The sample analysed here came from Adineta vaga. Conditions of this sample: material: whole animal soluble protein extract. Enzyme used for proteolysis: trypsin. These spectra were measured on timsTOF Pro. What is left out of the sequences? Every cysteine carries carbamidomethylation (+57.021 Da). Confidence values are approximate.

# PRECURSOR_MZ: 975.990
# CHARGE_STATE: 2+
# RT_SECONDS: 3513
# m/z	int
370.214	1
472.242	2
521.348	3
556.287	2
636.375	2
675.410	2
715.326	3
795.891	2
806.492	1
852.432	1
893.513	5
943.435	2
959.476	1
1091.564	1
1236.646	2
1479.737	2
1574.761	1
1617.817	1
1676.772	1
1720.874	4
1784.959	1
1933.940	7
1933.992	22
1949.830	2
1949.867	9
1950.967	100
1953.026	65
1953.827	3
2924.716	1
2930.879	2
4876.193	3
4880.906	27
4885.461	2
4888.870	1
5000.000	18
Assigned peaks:
mz,ion
472.242,b4
521.348,y4
636.375,y5
715.326,b6
795.891,y14-NH3^2
852.432,y15-NH3^2
893.513,y8
943.435,b8
1236.646,y11
1479.737,y13
1676.772,b15
1720.874,y15
1950.967,p
Match: TELQNELDDSGIDFVKK (confidence 90%)
PTMs: none; Chemical formula: C84H135N21O32; Calculated monoisotopic mass: 1949.9582 Da; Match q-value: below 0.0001; Measured neutral mass: 1949.965 Da; Order taken from the database: T1-E2, L3-Q4, N5-E6, L7-D8, S10-I12, F14-V15